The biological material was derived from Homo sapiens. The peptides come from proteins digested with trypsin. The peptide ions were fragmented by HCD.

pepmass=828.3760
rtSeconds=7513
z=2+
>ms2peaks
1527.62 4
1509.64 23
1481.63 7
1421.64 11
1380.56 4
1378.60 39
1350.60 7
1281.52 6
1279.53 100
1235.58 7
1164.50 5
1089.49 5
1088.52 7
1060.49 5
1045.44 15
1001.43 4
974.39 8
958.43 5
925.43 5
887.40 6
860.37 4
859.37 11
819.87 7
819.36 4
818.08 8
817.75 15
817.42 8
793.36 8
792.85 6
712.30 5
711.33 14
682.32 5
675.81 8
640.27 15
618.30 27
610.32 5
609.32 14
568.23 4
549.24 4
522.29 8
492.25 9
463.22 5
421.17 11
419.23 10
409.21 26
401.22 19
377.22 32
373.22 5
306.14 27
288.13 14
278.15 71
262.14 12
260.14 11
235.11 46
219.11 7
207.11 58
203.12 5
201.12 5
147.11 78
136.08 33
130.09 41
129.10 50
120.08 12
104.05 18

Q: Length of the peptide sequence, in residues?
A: Residue count: 13.

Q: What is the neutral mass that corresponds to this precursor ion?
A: Computed: 1654.737 Da. Method: (m/z − 1.00728) × 2.

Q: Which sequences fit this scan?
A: AYADFYRNYDVMK
How sure: almost certain

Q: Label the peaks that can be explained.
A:
y1 +K: 147.11
y2 +M: 278.15
y3 +V: 377.22
y4 +D: 492.25
y8: 1088.52
y9 +F: 1235.58
y9^2+: 618.30
y10 +D: 1350.60
y10^2+: 675.81
y11 +A: 1421.64
y11^2+: 711.33
y12^2+ +Y: 792.85
b2 +AY: 235.11
b3 +A: 306.14
b4 +D: 421.17
b5 +F: 568.23
b7 +YR: 887.40
b8 +N: 1001.43
b9 +Y: 1164.50
b10 +D: 1279.53
b10^2+: 640.27
b11 +V: 1378.60
b12 +M: 1509.64
y1-H2O: 129.10
y1-NH3: 130.09
y2-H2O: 260.14
b3-H2O: 288.13
a2: 207.11
parent-H2O^2+: 819.36
parent-NH3^2+: 819.87
int(RNYD): 549.24
imm(M): 104.05
imm(F): 120.08
imm(Y): 136.08
y12^2+ 13C: 793.36